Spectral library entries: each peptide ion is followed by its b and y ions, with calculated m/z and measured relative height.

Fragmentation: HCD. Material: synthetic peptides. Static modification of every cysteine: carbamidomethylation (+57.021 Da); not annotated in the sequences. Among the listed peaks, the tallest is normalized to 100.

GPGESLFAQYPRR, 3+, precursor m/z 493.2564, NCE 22
productMz=155.081 | I=14 | ann=b(2)
productMz=175.119 | I=1 | ann=y(1)
productMz=212.103 | I=5 | ann=b(3)
productMz=341.146 | I=12 | ann=b(4)
productMz=395.720 | I=4 | ann=y(6)^2+
productMz=428.178 | I=1 | ann=b(5)
productMz=469.254 | I=15 | ann=y(7)^2+
productMz=525.796 | I=14 | ann=y(8)^2+
productMz=541.262 | I=2 | ann=b(6)
productMz=569.312 | I=63 | ann=y(9)^2+
productMz=633.833 | I=14 | ann=y(10)^2+
productMz=662.344 | I=100 | ann=y(11)^2+

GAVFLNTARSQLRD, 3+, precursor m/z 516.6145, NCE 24
productMz=129.066 | I=3 | ann=b(2)
productMz=228.134 | I=11 | ann=b(3)
productMz=375.203 | I=2 | ann=b(4)
productMz=423.233 | I=1 | ann=y(7)^2+
productMz=473.757 | I=3 | ann=y(8)^2+
productMz=530.778 | I=20 | ann=y(9)^2+
productMz=531.289 | I=9 | ann=y(4)
productMz=587.320 | I=49 | ann=y(10)^2+
productMz=660.855 | I=100 | ann=y(11)^2+
productMz=710.389 | I=20 | ann=y(12)^2+

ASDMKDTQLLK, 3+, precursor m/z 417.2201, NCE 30
productMz=147.113 | I=49 | ann=y(1)
productMz=159.076 | I=35 | ann=b(2)
productMz=187.144 | I=2 | ann=y(3)^2+
productMz=260.197 | I=3 | ann=y(2)
productMz=274.103 | I=8 | ann=b(3)
productMz=423.258 | I=17 | ann=y(7)^2+
productMz=488.778 | I=52 | ann=y(8)^2+
productMz=546.292 | I=41 | ann=y(9)^2+
productMz=589.808 | I=38 | ann=y(10)^2+
productMz=602.387 | I=3 | ann=y(5)
productMz=717.414 | I=4 | ann=y(6)
productMz=845.509 | I=100 | ann=y(7)
productMz=976.550 | I=23 | ann=y(8)
productMz=1091.577 | I=3 | ann=y(9)

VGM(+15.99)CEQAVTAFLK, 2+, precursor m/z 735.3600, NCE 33
productMz=147.113 | I=50 | ann=y(1)
productMz=157.097 | I=20 | ann=b(2)
productMz=260.197 | I=56 | ann=y(2)
productMz=304.133 | I=29 | ann=b(3)
productMz=407.265 | I=56 | ann=y(3)
productMz=464.163 | I=8 | ann=b(4)
productMz=478.302 | I=41 | ann=y(4)
productMz=579.350 | I=100 | ann=y(5)
productMz=583.797 | I=14 | ann=y(10)^2+
productMz=593.206 | I=8 | ann=b(5)
productMz=657.315 | I=14 | ann=y(11)^2+
productMz=678.419 | I=54 | ann=y(6)
productMz=685.826 | I=6 | ann=y(12)^2+
productMz=721.264 | I=8 | ann=b(6)
productMz=749.456 | I=79 | ann=y(7)
productMz=792.302 | I=16 | ann=b(7)
productMz=877.514 | I=62 | ann=y(8)
productMz=891.370 | I=6 | ann=b(8)
productMz=992.418 | I=2 | ann=b(9)
productMz=1006.557 | I=52 | ann=y(9)
productMz=1063.455 | I=4 | ann=b(10)
productMz=1166.587 | I=70 | ann=y(10)
productMz=1210.523 | I=2 | ann=b(11)
productMz=1313.623 | I=1 | ann=y(11)
productMz=1370.644 | I=6 | ann=y(12)

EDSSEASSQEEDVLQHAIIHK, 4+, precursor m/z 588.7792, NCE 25
productMz=245.077 | I=5 | ann=b(2)
productMz=284.172 | I=4 | ann=y(2)
productMz=397.256 | I=2 | ann=y(3)
productMz=423.751 | I=1 | ann=y(7)^2+
productMz=480.293 | I=14 | ann=y(8)^2+
productMz=510.340 | I=2 | ann=y(4)
productMz=520.611 | I=11 | ann=y(13)^3+
productMz=529.827 | I=7 | ann=y(9)^2+
productMz=548.183 | I=7 | ann=b(5)
productMz=549.621 | I=13 | ann=y(14)^3+
productMz=578.632 | I=9 | ann=y(15)^3+
productMz=587.341 | I=32 | ann=y(10)^2+
productMz=602.311 | I=9 | ann=y(16)^3+
productMz=619.221 | I=12 | ann=b(6)
productMz=645.325 | I=3 | ann=y(17)^3+
productMz=651.862 | I=65 | ann=y(11)^2+
productMz=674.336 | I=3 | ann=y(18)^3+
productMz=703.347 | I=4 | ann=y(19)^3+
productMz=706.253 | I=5 | ann=b(7)
productMz=716.383 | I=100 | ann=y(12)^2+
productMz=718.436 | I=2 | ann=y(6)
productMz=780.412 | I=26 | ann=y(13)^2+
productMz=823.928 | I=21 | ann=y(14)^2+
productMz=846.494 | I=1 | ann=y(7)
productMz=867.444 | I=12 | ann=y(15)^2+
productMz=902.963 | I=5 | ann=y(16)^2+
productMz=921.343 | I=3 | ann=b(9)
productMz=959.578 | I=2 | ann=y(8)

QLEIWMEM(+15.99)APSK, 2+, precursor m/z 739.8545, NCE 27
productMz=147.113 | I=4 | ann=y(1)
productMz=234.145 | I=2 | ann=y(2)
productMz=242.150 | I=25 | ann=b(2)
productMz=331.198 | I=22 | ann=y(3)
productMz=371.193 | I=33 | ann=b(3)
productMz=402.235 | I=10 | ann=y(4)
productMz=484.277 | I=9 | ann=b(4)
productMz=498.220 | I=9 | ann=y(8)^2+
productMz=549.270 | I=12 | ann=y(5)
productMz=554.762 | I=2 | ann=y(9)^2+
productMz=670.356 | I=4 | ann=b(5)
productMz=678.313 | I=28 | ann=y(6)
productMz=809.353 | I=57 | ann=y(7)
productMz=995.432 | I=100 | ann=y(8)
productMz=1108.517 | I=30 | ann=y(9)
productMz=1237.559 | I=38 | ann=y(10)

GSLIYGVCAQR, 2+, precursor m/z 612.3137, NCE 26
productMz=175.119 | I=3 | ann=y(1)
productMz=258.145 | I=23 | ann=b(3)
productMz=303.178 | I=2 | ann=y(2)
productMz=371.229 | I=18 | ann=b(4)
productMz=374.215 | I=4 | ann=y(3)
productMz=427.203 | I=7 | ann=y(7)^2+
productMz=483.745 | I=6 | ann=y(8)^2+
productMz=534.245 | I=14 | ann=y(4)
productMz=540.287 | I=1 | ann=y(9)^2+
productMz=591.314 | I=2 | ann=b(6)
productMz=633.314 | I=9 | ann=y(5)
productMz=690.335 | I=68 | ann=y(6)
productMz=853.398 | I=100 | ann=y(7)
productMz=966.483 | I=14 | ann=y(8)

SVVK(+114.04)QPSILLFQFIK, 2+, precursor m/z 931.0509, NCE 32
productMz=147.113 | I=3 | ann=y(1)
productMz=187.108 | I=14 | ann=b(2)
productMz=260.197 | I=2 | ann=y(2)
productMz=286.176 | I=5 | ann=b(3)
productMz=407.265 | I=4 | ann=y(3)
productMz=528.314 | I=10 | ann=b(4)
productMz=535.324 | I=7 | ann=y(4)
productMz=656.373 | I=8 | ann=b(5)
productMz=682.392 | I=13 | ann=y(5)
productMz=788.466 | I=4 | ann=y(12)^2+
productMz=795.476 | I=8 | ann=y(6)
productMz=908.560 | I=10 | ann=y(7)
productMz=1021.644 | I=4 | ann=y(8)
productMz=1066.625 | I=1 | ann=b(9)
productMz=1108.677 | I=6 | ann=y(9)
productMz=1205.729 | I=100 | ann=y(10)
productMz=1333.788 | I=19 | ann=y(11)
productMz=1575.926 | I=3 | ann=y(12)

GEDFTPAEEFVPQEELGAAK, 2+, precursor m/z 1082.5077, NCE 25
productMz=218.150 | I=3 | ann=y(2)
productMz=289.187 | I=1 | ann=y(3)
productMz=302.098 | I=5 | ann=b(3)
productMz=346.208 | I=5 | ann=y(4)
productMz=449.167 | I=3 | ann=b(4)
productMz=459.293 | I=4 | ann=y(5)
productMz=550.214 | I=22 | ann=b(5)
productMz=588.335 | I=3 | ann=y(6)
productMz=717.378 | I=1 | ann=y(7)
productMz=718.304 | I=1 | ann=b(7)
productMz=807.904 | I=54 | ann=y(15)^2+
productMz=847.347 | I=4 | ann=b(8)
productMz=858.428 | I=14 | ann=y(16)^2+
productMz=942.489 | I=100 | ann=y(9)
productMz=976.389 | I=5 | ann=b(9)
productMz=1041.557 | I=15 | ann=y(10)
productMz=1123.458 | I=6 | ann=b(10)
productMz=1188.626 | I=13 | ann=y(11)
productMz=1222.526 | I=23 | ann=b(11)
productMz=1317.668 | I=12 | ann=y(12)
productMz=1446.711 | I=9 | ann=y(13)
productMz=1517.748 | I=4 | ann=y(14)
productMz=1614.801 | I=64 | ann=y(15)
productMz=1715.849 | I=3 | ann=y(16)

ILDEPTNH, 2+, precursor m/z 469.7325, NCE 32
productMz=156.077 | I=31 | ann=y(1)
productMz=227.175 | I=21 | ann=b(2)
productMz=234.614 | I=1 | ann=y(4)^2+
productMz=270.120 | I=30 | ann=y(2)
productMz=342.202 | I=12 | ann=b(3)
productMz=371.167 | I=10 | ann=y(3)
productMz=468.220 | I=100 | ann=y(4)
productMz=597.263 | I=17 | ann=y(5)
productMz=712.290 | I=64 | ann=y(6)
productMz=825.374 | I=27 | ann=y(7)

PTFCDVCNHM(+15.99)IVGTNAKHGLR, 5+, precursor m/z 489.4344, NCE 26
productMz=175.119 | I=12 | ann=y(1)
productMz=199.108 | I=9 | ann=b(2)
productMz=241.645 | I=6 | ann=y(4)^2+
productMz=288.203 | I=2 | ann=y(2)
productMz=318.514 | I=3 | ann=y(9)^3+
productMz=341.211 | I=4 | ann=y(6)^2+
productMz=345.224 | I=6 | ann=y(3)
productMz=346.176 | I=3 | ann=b(3)
productMz=398.233 | I=6 | ann=y(7)^2+
productMz=448.757 | I=7 | ann=y(8)^2+
productMz=477.267 | I=87 | ann=y(9)^2+
productMz=482.283 | I=23 | ann=y(4)
productMz=483.930 | I=11 | ann=y(13)^3+
productMz=506.207 | I=9 | ann=b(4)
productMz=521.944 | I=22 | ann=y(14)^3+
productMz=526.802 | I=18 | ann=y(10)^2+
productMz=566.221 | I=4 | ann=b(9)^2+
productMz=575.287 | I=100 | ann=y(15)^3+
productMz=583.344 | I=3 | ann=y(11)^2+
productMz=608.310 | I=13 | ann=y(16)^3+
productMz=610.378 | I=7 | ann=y(5)
productMz=621.234 | I=55 | ann=b(5)
productMz=639.739 | I=21 | ann=b(10)^2+
productMz=646.653 | I=3 | ann=y(17)^3+
productMz=656.861 | I=7 | ann=y(12)^2+
productMz=681.415 | I=4 | ann=y(6)
productMz=696.281 | I=17 | ann=b(11)^2+
productMz=699.996 | I=2 | ann=y(18)^3+
productMz=720.302 | I=7 | ann=b(6)
productMz=725.391 | I=2 | ann=y(13)^2+
productMz=795.458 | I=2 | ann=y(7)